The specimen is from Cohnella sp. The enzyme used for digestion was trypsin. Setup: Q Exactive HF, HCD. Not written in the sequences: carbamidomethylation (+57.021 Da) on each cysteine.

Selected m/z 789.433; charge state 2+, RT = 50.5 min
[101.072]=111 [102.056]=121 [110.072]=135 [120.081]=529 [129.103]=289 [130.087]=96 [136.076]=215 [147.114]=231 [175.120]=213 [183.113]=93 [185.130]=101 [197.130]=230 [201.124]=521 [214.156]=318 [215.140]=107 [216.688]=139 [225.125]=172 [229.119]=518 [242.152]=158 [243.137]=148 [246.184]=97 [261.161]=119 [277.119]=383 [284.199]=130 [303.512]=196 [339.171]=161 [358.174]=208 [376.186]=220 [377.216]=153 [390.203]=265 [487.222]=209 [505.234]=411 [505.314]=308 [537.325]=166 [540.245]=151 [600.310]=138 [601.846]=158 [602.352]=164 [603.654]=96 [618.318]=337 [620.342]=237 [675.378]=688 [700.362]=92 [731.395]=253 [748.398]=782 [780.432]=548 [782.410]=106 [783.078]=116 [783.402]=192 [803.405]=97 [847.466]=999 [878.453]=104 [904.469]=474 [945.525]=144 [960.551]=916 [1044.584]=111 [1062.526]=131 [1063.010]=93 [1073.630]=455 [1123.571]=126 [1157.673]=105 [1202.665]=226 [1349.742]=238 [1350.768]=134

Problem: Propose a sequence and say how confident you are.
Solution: {"EVFELLVQDKTTR": "almost certain"}

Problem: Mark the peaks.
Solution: immonium Q at 101.07, a1+ at 102.06, immonium F at 120.08, y1+ at 175.12, a2+ at 201.12, internal-EL-CO at 215.14, internal-EL-H2O at 225.13, b2+ at 229.12, internal-EL at 243.14, internal-FE at 277.12, b3-H2O+ at 358.17, b3+ at 376.19, y3+ at 377.22, internal-FEL at 390.20, b4-H2O+ at 487.22, b4+ at 505.23, y4+ at 505.31, y9++ at 537.33, b5-H2O+ at 600.31, y10++ at 601.85, y10++ M+1 at 602.35, b5+ at 618.32, y5+ at 620.34, y11++ at 675.38, b6+ at 731.40, y6+ at 748.40, p-H2O++ at 780.43, y7+ at 847.47, y8+ at 960.55, y9+ at 1073.63, y10+ at 1202.67, y11+ at 1349.74

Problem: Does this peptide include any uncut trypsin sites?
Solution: The number of missed sites is 1: after K10.